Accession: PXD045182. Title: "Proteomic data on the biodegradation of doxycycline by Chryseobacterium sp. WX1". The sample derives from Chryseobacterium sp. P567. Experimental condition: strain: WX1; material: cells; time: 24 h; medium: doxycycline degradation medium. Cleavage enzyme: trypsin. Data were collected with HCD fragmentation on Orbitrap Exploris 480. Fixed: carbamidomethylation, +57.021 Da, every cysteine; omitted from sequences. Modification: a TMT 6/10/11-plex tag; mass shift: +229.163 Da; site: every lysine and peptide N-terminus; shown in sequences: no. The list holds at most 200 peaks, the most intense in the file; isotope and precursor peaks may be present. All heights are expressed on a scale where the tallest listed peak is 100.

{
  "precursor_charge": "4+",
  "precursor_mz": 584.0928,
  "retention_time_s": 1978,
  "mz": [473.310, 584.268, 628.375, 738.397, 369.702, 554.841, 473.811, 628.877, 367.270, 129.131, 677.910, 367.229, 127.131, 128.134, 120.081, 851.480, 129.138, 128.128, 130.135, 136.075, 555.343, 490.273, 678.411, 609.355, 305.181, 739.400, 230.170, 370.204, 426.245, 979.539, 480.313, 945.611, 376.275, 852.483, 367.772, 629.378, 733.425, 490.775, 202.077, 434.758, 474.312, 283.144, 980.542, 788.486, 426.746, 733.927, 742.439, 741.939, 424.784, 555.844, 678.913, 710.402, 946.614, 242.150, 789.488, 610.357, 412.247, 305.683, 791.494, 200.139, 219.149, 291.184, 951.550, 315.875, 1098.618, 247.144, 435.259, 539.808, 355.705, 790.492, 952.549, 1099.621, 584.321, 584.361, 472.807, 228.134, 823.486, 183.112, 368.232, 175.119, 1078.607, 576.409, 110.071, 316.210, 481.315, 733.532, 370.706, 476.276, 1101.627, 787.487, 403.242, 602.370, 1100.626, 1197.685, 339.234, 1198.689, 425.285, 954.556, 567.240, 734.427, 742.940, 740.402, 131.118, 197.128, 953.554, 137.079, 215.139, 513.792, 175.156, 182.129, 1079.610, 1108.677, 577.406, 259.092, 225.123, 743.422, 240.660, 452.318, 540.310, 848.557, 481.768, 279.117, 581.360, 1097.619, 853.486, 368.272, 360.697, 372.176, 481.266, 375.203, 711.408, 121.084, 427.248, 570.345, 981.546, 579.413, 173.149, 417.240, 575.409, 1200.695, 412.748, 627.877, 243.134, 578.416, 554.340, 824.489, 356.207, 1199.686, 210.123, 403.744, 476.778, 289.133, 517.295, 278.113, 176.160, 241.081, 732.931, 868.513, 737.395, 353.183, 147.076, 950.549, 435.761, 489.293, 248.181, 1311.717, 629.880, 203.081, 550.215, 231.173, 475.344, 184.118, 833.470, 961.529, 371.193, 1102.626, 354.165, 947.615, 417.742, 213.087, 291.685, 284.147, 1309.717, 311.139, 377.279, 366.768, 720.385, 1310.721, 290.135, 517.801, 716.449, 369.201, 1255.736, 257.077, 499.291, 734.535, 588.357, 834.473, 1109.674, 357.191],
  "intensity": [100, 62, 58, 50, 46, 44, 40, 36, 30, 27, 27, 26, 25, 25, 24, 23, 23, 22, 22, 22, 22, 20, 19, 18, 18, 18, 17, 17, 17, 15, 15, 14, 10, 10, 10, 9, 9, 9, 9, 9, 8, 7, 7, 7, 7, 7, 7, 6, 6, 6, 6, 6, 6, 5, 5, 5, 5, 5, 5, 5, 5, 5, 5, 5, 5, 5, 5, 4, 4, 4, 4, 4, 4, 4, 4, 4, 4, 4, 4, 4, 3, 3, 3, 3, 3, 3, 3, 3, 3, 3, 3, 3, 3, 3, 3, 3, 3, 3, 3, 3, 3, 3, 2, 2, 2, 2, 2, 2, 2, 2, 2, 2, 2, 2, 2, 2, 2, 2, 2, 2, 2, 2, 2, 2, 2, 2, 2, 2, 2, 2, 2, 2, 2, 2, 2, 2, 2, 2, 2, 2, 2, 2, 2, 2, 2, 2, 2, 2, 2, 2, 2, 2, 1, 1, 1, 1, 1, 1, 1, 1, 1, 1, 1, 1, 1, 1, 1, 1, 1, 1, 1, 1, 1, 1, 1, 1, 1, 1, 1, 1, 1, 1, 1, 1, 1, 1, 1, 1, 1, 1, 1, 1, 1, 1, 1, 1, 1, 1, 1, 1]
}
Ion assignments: 376.275 [y(1)] | 733.532 [y(2)] | 367.270 [y(2)++] | 848.557 [y(3)] | 424.784 [y(3)++] | 945.611 [y(4)] | 473.310 [y(4)++] | 315.875 [y(4)+++] | 1108.677 [y(5)] | 554.841 [y(5)++] | 1255.736 [y(6)] | 628.375 [y(6)++] | 677.910 [y(7)++] | 741.939 [y(8)++] | 367.229 [b(1)] | 480.313 [b(2)] | 240.660 [b(2)++] | 609.355 [b(3)] | 305.181 [b(3)++] | 738.397 [b(4)] | 369.702 [b(4)++] | 851.480 [b(5)] | 426.245 [b(5)++] | 979.539 [b(6)] | 490.273 [b(6)++] | 1078.607 [b(7)] | 539.808 [b(7)++] | 732.931 [y(8)-H2O++] | 733.425 [y(8)-NH3++] | 720.385 [b(4)-H2O] | 360.697 [b(4)-H2O++] | 833.470 [b(5)-H2O] | 417.240 [b(5)-H2O++] | 961.529 [b(6)-H2O] | 481.266 [b(6)-H2O++] | 339.234 [a(1)] | 452.318 [a(2)] | 581.360 [a(3)] | 710.402 [a(4)] | 823.486 [a(5)] | 951.550 [a(6)] | 200.139 [int. QV-CO] | 213.087 [int. PD] | 215.139 [int. IE-CO] | 219.149 [int. VF-CO] | 225.123 [int. IE-H2O] | 228.134 [int. QV] | 241.081 [int. EE-H2O] | 242.150 [int. LQ] | 243.134 [int. IE] | 247.144 [int. VF] | 259.092 [int. EE] | 283.144 [int. FY-CO] | 311.139 [int. FY] | 353.183 [int. ELQ-H2O] | 354.165 [int. IEE-H2O] | 371.193 [int. ELQ] | 372.176 [int. IEE] | 375.203 [int. QVF] | 570.345 [int. PDK] | 110.071 [immonium H] | 120.081 [immonium F] | 136.075 [immonium Y] | 230.170 [whole tag] | 127.131 [tag reporter] | 128.128 [tag reporter] | 128.134 [tag reporter] | 129.131 [tag reporter] | 129.138 [tag reporter] | 130.135 [tag reporter] | 121.084 [immonium F isotope] | 137.079 [immonium Y isotope] | 231.173 [whole tag isotope] | 284.147 [int. FY-CO isotope] | 305.683 [b(3)++ isotope] | 316.210 [y(4)+++ isotope] | 367.772 [y(2)++ isotope] | 368.232 [b(1) isotope] | 368.272 [y(2)++ 2nd isotope] | 370.204 [b(4)++ isotope] | 370.706 [b(4)++ 2nd isotope] | 377.279 [y(1) isotope] | 417.742 [b(5)-H2O++ isotope] | 425.285 [y(3)++ isotope] | 426.746 [b(5)++ isotope] | 427.248 [b(5)++ 2nd isotope] | 473.811 [y(4)++ isotope] | 474.312 [y(4)++ 2nd isotope] | 481.315 [b(2) isotope] | 481.768 [b(6)-H2O++ isotope] | 490.775 [b(6)++ isotope] | 540.310 [b(7)++ isotope] | 555.343 [y(5)++ isotope] | 555.844 [y(5)++ 2nd isotope] | 610.357 [b(3) isotope] | 628.877 [y(6)++ isotope] | 629.378 [y(6)++ 2nd isotope] | 629.880 [y(6)++ 3rd isotope] | 678.411 [y(7)++ isotope] | 678.913 [y(7)++ 2nd isotope] | 711.408 [a(4) isotope] | 733.927 [y(8)-NH3++ isotope] | 734.427 [y(8)-NH3++ 2nd isotope] | 734.535 [y(2) isotope] | 739.400 [b(4) isotope] | 740.402 [b(4) 2nd isotope] | 742.439 [y(8)++ isotope] | 742.940 [y(8)++ 2nd isotope] | 824.489 [a(5) isotope] | 834.473 [b(5)-H2O isotope] | 852.483 [b(5) isotope] | 853.486 [b(5) 2nd isotope] | 946.614 [y(4) isotope] | 947.615 [y(4) 2nd isotope] | 952.549 [a(6) isotope] | 953.554 [a(6) 2nd isotope] | 954.556 [a(6) 3rd isotope] | 980.542 [b(6) isotope] | 981.546 [b(6) 2nd isotope] | 1079.610 [b(7) isotope] | 1109.674 [y(5) isotope]
Best candidate: HIEELQVFYPDKK (high)
PTMs: only the fixed ones | Monoisotopic mass: 2332.3400 Da | Error: +0.9 ppm | Backbone bonds with an ion: 12 of 12 | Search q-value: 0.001 | Protein: Cobalamin-binding protein (EU348_16345, A0A411DQQ1) | Position in protein: 198-210